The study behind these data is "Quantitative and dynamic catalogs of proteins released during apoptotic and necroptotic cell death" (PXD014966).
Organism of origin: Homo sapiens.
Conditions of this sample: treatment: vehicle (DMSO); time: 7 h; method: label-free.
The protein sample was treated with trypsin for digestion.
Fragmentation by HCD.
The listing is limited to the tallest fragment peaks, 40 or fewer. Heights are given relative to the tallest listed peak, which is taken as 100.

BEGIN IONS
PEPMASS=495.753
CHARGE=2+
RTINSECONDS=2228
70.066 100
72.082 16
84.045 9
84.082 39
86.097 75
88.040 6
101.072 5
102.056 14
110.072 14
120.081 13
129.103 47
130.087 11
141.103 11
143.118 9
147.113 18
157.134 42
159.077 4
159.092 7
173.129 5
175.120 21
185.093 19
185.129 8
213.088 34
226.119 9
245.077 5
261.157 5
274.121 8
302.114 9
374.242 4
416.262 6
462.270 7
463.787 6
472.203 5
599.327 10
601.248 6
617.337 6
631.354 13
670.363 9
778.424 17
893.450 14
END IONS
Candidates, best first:
1. PDFSQLQR (confident)
PTMs: none | Calculated mass: 989.4930 Da | Explained intensity: 50% | Backbone bonds with an ion: 5 of 7 | Measured neutral mass: 989.491 Da | Order not shown by the fragments: S4-Q5, L6-Q7
Identified fragments:
  175.12 y_1
  416.26 y_3
  631.35 y_5
  778.42 y_6
  893.45 y_7
  213.09 b_2
  185.09 a_2
  70.07 imm. P
  84.05 imm. Q-NH3
  86.10 imm. L/I
  88.04 imm. D
  101.07 imm. Q
  120.08 imm. F